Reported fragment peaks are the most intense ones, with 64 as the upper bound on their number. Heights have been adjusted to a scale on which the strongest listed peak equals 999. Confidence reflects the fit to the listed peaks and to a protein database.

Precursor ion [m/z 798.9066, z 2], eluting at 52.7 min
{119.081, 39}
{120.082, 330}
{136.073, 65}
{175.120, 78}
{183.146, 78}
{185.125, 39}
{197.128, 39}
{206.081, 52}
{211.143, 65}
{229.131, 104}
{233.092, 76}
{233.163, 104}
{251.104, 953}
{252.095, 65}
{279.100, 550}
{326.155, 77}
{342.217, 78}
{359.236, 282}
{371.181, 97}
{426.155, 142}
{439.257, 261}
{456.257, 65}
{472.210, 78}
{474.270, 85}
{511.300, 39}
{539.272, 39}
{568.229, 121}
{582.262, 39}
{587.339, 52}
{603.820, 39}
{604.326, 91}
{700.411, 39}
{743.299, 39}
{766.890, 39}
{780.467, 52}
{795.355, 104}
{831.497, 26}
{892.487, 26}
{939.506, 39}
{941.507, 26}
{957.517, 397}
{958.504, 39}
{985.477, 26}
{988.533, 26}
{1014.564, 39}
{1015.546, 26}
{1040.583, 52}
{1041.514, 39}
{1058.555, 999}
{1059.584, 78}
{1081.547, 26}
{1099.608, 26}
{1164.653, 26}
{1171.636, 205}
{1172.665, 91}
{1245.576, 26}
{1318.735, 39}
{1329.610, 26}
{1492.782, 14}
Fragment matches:
mz,ion
175.12,y1
359.24,y3
474.27,y4
957.52,y8
1058.56,y9
1171.64,y10
1318.74,y11
279.10,b2
229.13,y2-NH3
342.22,y3-NH3
456.26,y4-H2O
780.47,y7-NH3
939.51,y8-H2O
251.10,a2
211.14,PL internal
439.26,PLID internal
120.08,Imm-F
136.07,Imm-Y
Match: DYFITC[Carbamidomethyl]PLIDLAR (prob. 0.99)
Mods: carbamidomethylation on C6 | Elemental formula: C73H113N17O21S | Theoretical neutral mass: 1595.8018 Da | Mass error: -2.0 ppm | Share of listed intensity explained: 68% | Backbone bonds with an ion: 7 of 12 | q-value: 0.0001 | Neutral mass: 1595.799 Da

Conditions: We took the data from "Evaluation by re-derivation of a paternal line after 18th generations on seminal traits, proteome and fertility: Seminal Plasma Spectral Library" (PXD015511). The analysed material came from Oryctolagus cuniculus. The study asks whether 18 generations of selection for daily weight gain in a paternal rabbit line changed semen traits, the seminal plasma and sperm proteome, and fertility, by comparing two groups re-derived from vitrified embryos. These runs form a spectral library: a pool of seminal plasma from both groups, split into gel slices and run in data-dependent mode to support later SWATH quantification. Protease: trypsin. Instrument of acquisition: TripleTOF 5600.